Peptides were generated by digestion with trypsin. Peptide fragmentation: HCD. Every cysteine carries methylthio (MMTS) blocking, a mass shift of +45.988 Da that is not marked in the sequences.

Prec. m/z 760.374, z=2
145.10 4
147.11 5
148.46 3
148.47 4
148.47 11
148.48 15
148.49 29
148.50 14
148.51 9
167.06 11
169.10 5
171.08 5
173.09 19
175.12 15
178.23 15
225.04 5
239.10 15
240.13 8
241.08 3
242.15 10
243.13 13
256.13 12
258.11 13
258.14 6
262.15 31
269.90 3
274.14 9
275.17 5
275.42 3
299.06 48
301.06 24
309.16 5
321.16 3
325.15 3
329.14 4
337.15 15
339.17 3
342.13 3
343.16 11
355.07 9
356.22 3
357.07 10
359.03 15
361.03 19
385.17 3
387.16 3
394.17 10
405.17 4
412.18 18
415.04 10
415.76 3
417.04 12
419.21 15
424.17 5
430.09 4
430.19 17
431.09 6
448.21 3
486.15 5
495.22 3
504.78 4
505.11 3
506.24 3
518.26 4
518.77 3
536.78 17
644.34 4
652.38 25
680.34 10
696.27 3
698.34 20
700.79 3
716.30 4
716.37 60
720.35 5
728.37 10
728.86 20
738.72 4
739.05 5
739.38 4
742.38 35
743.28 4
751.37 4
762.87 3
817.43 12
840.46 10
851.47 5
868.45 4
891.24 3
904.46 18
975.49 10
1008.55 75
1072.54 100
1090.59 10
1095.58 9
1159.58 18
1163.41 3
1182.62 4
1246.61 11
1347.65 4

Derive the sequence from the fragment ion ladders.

In neutral form, the 2+ precursor at m/z 760.374 has a mass of 1518.733 Da.

y ladder, starting at 19.018 for water plus a proton, read from the C-terminus:
y1 175.12: +156.10 = R
y3 419.21: +244.09 = a mass that would fit M(+15.99) + P
y4 506.24: +87.03 = S
y6 716.37: +210.13 = a mass that would fit L/I + P
y7 817.43: +101.06 = T
y8 904.46: +87.03 = S
y9 975.49: +71.03 = A
y10 1072.54: +97.05 = P
y11 1159.58: +87.04 = S
y12 1246.61: +87.03 = S
y13 1347.65: +101.04 = T
Going from the last y ion to the whole peptide (MH+): 172.09 = a mass that would fit A + T

Beginning at a proton (1.007), read the b ions from the N-terminus:
b2 173.09: +172.08 = a mass that would fit A + T
b3 274.14: +101.05 = T
b5 448.21: +174.07 = perhaps S + S

That gives (172.08 Da)TSSPAST(210.13 Da)S(244.09 Da)R; these steps do not settle the rest.

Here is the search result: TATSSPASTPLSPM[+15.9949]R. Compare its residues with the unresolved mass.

TA accounts for the 172.08 gap (calc. 172.085).
PL accounts for the 210.13 gap (calc. 210.137).
PM[+15.9949] accounts for the 244.09 gap (calc. 244.088).
Calculated mass 1518.735 Da; observed 1518.733 Da.

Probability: 0.99
Fragment assignments:
ion	m/z
a2	145.10
b2	173.09
y1	175.12
b3-18	256.13
b3	274.14
b4-18	343.16
y3	419.21
b5-18	430.19
b5	448.21
y10-64^2	504.78
y4	506.24
y10^2	536.78
y6-64	652.38
y6	716.37
parent-64^2	728.37
parent-18^2	751.37
y7	817.43
y8-64	840.46
y8	904.46
y9	975.49
y10-64	1008.55
y10	1072.54
y11-64	1095.58
y11	1159.58
y12	1246.61
y13	1347.65